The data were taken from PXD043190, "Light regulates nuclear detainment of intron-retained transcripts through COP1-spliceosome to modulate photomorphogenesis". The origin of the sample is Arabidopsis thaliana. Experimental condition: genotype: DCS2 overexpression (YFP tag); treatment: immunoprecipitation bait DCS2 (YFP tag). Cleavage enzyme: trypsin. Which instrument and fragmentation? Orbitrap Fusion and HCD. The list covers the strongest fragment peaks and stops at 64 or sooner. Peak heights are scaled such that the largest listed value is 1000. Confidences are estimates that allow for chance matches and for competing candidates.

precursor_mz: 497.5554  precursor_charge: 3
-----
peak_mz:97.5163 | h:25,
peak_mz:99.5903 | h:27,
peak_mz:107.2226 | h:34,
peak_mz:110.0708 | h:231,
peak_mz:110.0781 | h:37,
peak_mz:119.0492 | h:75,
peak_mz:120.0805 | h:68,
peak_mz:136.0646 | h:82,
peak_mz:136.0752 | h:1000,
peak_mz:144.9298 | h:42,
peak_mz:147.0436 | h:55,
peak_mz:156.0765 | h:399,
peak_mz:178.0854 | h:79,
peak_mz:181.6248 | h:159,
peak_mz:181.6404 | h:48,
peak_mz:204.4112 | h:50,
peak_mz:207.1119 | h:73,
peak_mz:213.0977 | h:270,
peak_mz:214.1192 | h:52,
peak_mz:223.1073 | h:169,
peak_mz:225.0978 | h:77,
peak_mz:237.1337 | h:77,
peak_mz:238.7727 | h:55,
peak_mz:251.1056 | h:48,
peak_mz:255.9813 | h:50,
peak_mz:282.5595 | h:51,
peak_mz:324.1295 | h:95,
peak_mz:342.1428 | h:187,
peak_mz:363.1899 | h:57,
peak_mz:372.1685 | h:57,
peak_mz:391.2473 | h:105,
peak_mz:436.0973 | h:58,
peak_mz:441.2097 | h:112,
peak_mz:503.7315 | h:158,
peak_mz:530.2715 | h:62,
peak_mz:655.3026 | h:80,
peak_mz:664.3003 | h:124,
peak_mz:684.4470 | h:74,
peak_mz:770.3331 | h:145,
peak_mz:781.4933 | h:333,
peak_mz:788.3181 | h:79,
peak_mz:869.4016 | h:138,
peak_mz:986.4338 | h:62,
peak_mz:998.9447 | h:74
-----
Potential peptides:
1. YSFSHVDDVVEGH: 0.99
Monoisotopic mass: 1489.6474 Da; Matched intensity: 64%; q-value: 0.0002; Cleavage: one end was not made by the enzyme; Order not fixed by the main ion series: F3-S4, D8-V9
Fragment matches: 110.0708 (imm(H)) | 120.0805 (imm(F)) | 136.0752 (imm(Y)) | 156.0765 (y1) | 213.0977 (y2) | 223.1073 (a2) | 225.0978 (int(SH)) | 237.1337 (int(HV)) | 251.1056 (b2) | 324.1295 (y3-H2O) | 342.1428 (y3) | 372.1685 (int(FSH)) | 441.2097 (y4) | 503.7315 (y9++) | 655.3026 (y6) | 664.3003 (y12++) | 770.3331 (y7) | 869.4016 (y8)